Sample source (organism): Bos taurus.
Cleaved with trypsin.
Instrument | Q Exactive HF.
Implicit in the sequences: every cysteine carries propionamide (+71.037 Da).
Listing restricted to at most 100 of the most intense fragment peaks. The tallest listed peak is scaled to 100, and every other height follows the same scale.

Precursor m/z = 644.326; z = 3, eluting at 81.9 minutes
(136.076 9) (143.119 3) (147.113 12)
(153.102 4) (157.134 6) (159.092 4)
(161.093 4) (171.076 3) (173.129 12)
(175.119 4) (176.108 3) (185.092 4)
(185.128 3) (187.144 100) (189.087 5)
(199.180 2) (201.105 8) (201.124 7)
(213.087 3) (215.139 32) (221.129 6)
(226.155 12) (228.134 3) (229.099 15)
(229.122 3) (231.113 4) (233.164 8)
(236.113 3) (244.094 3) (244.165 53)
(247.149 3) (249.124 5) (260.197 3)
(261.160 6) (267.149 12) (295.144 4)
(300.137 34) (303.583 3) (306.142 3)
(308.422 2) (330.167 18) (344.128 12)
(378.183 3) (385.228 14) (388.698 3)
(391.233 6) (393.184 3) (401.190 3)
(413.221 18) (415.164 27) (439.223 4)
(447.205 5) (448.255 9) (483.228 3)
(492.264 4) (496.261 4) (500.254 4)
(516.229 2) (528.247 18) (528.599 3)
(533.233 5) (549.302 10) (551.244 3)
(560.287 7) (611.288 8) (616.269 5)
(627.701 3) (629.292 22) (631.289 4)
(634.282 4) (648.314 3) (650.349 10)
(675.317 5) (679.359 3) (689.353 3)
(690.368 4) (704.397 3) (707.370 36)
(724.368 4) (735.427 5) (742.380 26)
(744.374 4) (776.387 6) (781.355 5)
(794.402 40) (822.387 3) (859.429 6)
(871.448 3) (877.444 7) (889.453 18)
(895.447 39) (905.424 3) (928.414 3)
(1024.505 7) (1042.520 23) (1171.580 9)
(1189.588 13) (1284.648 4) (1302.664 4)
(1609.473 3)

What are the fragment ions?
147.113 = y1; 157.134 = int. AI-CO; 161.093 = int. TS-CO; 171.076 = int. TS-H2O; 185.092 = int. DP-CO; 185.128 = int. AI; 187.144 = a2; 189.087 = int. TS; 201.105 = int. PM-CO; 213.087 = int. DP; 215.139 = b2; 221.129 = int. FT-CO; 226.155 = y2-H2O; 229.099 = int. PM; 231.113 = int. FT-H2O; 233.164 = int. IF-CO; 244.165 = y2; 249.124 = int. FT; 261.160 = int. IF; 267.149 = int. FF-CO; 295.144 = int. FF; 300.137 = int. PMA; 306.142 = int. TGF; 330.167 = b3; 344.128 = int. DPM; 388.698 = y8-H2O++; 391.233 = y3; 413.221 = int. PMAI; 415.164 = int. DPMA; 439.223 = y9-H2O++; 448.255 = y4; 549.302 = y5; 560.287 = int. PMAIF; 611.288 = b6-H2O; 629.292 = b6; 650.349 = y6; 707.370 = y7; 724.368 = b7-H2O; 742.380 = b7; 776.387 = y8-H2O; 794.402 = y8; 877.444 = y9-H2O; 889.453 = b8; 895.447 = y9; 1024.505 = y10-H2O; 1042.520 = y10; 1171.580 = y11-H2O; 1189.588 = y11; 1284.648 = y12-H2O; 1302.664 = y12

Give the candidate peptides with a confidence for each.
TLDPMAIFFTSGTTGFPK
Confidence: 0.99
Other contenders: none

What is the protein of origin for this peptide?
Acyl-coenzyme A synthetase ACSM1, mitochondrial (ACSM1, Q9BEA2), residues 217 to 234.